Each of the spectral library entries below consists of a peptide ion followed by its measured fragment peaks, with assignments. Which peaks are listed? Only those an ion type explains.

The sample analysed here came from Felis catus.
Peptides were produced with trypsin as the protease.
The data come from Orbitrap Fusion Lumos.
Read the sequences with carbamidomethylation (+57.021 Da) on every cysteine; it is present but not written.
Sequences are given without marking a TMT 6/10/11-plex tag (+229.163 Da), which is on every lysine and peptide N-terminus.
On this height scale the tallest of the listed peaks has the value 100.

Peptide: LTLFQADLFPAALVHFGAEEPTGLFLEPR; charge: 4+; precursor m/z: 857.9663
[120.081,70] [immonium F]
[175.118,15] [y1]
[230.170,25] [intact tag]
[240.134,24] [int(PAA)]
[272.172,34] [y2]
[276.134,13] [int(FQ)]
[353.219,22] [int(PAAL)]
[444.301,14] [b2]
[452.283,11] [int(PAALV)]
[557.386,75] [b3]
[589.344,20] [int(PAALVH)]
[661.366,17] [y5]
[704.455,58] [b4]
[831.470,11] [y7]
[832.513,25] [b5]
[1018.576,100] [b7]
[1029.574,38] [y9]
[1076.065,25] [y20(2+)]
[1076.564,40] [y20(2+)+i]
[1131.660,16] [b8]
[1158.618,17] [y10]
[1278.727,12] [b9]
[1415.719,27] [y13]
[1562.777,22] [y14]
Est. probability: 0.99

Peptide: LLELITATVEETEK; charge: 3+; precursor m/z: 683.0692
[230.170,50] [intact tag]
[376.275,100] [y1]
[505.317,29] [y2]
[585.378,27] [b3]
[606.367,33] [y3]
[698.465,62] [b4]
[735.410,35] [y4]
[811.546,60] [b5]
[864.451,49] [y5]
Est. probability: 0.99